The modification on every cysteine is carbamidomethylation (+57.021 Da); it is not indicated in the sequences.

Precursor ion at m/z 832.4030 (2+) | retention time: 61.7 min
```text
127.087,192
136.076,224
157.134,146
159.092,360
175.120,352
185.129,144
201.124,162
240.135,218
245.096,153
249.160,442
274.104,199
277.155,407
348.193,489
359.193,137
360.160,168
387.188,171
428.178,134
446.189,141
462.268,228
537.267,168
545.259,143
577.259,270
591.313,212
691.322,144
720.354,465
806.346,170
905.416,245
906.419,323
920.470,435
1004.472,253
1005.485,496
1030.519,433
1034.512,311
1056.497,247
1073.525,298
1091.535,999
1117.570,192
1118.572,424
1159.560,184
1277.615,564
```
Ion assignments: y1 at 175.120, y4 at 462.268, y5 at 591.313, y6 at 720.354, y8 at 920.470, y9 at 1034.512, y10 at 1091.535, y11 at 1277.615, b2 at 201.124, b4 at 387.188, y10-H2O at 1073.525, y10-H2O^2 at 537.267, b3-H2O at 240.135, a4 at 359.193, int(SGE) at 274.104, imm W at 159.092
Hits:
#1 LSGEWGNSIEESSLR: 99%
PTMs: none
Calculated mass: 1662.7849 Da
Intensity explained: 46%
Bond coverage: 9 of 14
Observed mass: 1662.791 Da
Stretches of unproven order: L1-S2, G3-E4, S8-I9, S12-L14
Likely interfering peptide: SGVSDVIVVDEQCVR (2+), giving b5 at 446.189, b6 at 545.259, y5 at 691.322, y6 at 806.346, y7 at 905.416, y9 at 1117.570

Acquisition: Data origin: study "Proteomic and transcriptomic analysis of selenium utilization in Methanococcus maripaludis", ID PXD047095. The sample was sourced from Methanococcus maripaludis. The study asks which genes and proteins of the methanogenic archaeon Methanococcus maripaludis respond to selenium supply. Five replicate cultures grown with selenite (culture 0) were serially passaged eight times in selenium-free medium (cultures 1 to 8), and the proteome and transcriptome of selenium-adequate and selenium-depleted cells were compared. Selenium sources and putative transporter mutants were further tested with a reporter strain. Cleavage enzyme: trypsin. Which instrument and fragmentation? Q Exactive and HCD.